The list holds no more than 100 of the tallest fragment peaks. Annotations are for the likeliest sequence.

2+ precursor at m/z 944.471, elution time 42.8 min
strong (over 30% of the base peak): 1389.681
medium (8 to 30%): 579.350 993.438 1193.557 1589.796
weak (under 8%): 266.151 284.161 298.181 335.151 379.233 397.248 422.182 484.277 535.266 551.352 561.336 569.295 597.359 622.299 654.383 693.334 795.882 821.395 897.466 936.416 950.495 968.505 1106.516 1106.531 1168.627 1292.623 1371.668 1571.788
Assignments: 335.151 [y4+] | 422.182 [y5+] | 535.266 [y6+] | 1106.531 [y11+]
Leading candidate: RDGGIPADPNNVFLSTGAS
Estimated confidence: 0.85
Close rivals: nothing close
Chemical formula: C80H126N24O29; Calculated monoisotopic mass: 1886.9123 Da; Explained intensity: 6%; Bonds covered: 4 of 18; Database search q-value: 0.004; Termini: one end was not made by the enzyme; Order taken from the database: R1-D8, P9-F13, T16-S19

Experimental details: Proteins were cut into peptides with trypsin. Instrument = Q Exactive.